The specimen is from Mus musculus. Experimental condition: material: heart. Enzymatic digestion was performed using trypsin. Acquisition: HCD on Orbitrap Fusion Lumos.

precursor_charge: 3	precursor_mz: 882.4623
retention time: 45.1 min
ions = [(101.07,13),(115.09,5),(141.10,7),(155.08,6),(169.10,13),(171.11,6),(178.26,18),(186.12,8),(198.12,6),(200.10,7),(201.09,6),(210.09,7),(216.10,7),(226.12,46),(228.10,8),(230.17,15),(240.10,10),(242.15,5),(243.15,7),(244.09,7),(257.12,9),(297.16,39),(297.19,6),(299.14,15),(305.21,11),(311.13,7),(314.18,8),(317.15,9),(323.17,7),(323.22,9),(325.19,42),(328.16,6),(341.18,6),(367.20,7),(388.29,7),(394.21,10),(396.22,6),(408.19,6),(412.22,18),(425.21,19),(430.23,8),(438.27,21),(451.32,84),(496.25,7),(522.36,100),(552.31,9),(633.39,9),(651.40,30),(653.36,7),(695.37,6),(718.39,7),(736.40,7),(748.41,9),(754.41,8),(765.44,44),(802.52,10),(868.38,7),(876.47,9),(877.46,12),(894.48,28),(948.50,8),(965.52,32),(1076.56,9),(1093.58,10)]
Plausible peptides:
* LGSTAPQVLNTSSPAQQAENEAK[TMTpro] - 99%
Modified residues: a TMTpro tag on K23
Chemical formula: C105[13C]7H186N30[15N]2O41
Monoisotopic mass: 2644.3629 Da
Bond coverage: 11 of 22
Organism: Mus musculus
Observed mass: 2644.365 Da
Identified fragments: 101.07 is immonium Q, 141.10 is int AP-CO, 169.10 is int AP, 171.11 is b2, 198.12 is int PQ-CO, 200.10 is int AQ, 201.09 is int AE, 216.10 is int NT, 226.12 is int PQ, 244.09 is int EN, 257.12 is int QQ, 297.16 is int APQ, 305.21 is tag ion, 317.15 is int GSTA, 325.19 is int PQV, 328.16 is int AQQ, 341.18 is b4-H2O, 396.22 is int APQV, 412.22 is b5-H2O, 425.21 is int PAQQ, 430.23 is b5, 438.27 is int PQVL, 451.32 is y1, 496.25 is int PAQQA, 522.36 is y2, 552.31 is int PQVLN, 633.39 is y3-H2O, 651.40 is y3, 653.36 is int PQVLNT, 695.37 is y10++, 736.40 is b8-H2O, 748.41 is y4-NH3, 754.41 is b8, 765.44 is y4, 877.46 is y5-NH3, 894.48 is y5, 948.50 is y6-NH3, 965.52 is y6, 1076.56 is y7-NH3, 1093.58 is y7